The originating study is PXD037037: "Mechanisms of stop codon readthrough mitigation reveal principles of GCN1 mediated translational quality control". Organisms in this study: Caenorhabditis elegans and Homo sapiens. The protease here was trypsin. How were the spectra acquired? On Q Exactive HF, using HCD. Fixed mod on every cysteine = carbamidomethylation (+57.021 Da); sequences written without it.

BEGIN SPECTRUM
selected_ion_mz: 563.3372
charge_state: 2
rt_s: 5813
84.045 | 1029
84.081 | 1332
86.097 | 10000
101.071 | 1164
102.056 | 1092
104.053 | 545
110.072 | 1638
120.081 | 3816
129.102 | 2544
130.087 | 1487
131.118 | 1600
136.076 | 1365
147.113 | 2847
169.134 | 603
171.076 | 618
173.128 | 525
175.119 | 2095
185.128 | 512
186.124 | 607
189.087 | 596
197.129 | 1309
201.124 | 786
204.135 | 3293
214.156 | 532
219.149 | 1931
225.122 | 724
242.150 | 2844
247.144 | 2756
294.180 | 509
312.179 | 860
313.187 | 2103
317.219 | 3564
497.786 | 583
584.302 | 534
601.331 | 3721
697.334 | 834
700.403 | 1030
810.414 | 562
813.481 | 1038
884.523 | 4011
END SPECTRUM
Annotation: 175.119 -> y1 +R; 601.331 -> y5; 700.403 -> y6 +V; 813.481 -> y7 +L; 884.523 -> y8 +A; 242.150 -> b2 +IQ; 313.187 -> b3 +A; 584.302 -> y5-NH3; 497.786 -> y9-H2O++; 225.122 -> b2-NH3; 214.156 -> a2; 169.134 -> internal VP-CO; 173.128 -> internal SI-CO; 185.128 -> internal AL; 197.129 -> internal VP; 201.124 -> internal SI; 84.045 -> immonium E-H2O; 86.097 -> immonium L/I; 101.071 -> immonium Q; 102.056 -> immonium E
First choice: IQALVPSIER
Reliability: 99%
Formula: C50H88N14O15; Monoisotopic mass: 1124.6554 Da; Precursor mass error: +4.0 ppm; Matched intensity: 52%; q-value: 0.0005; Order not shown by the fragments: I1-Q2, P6-E9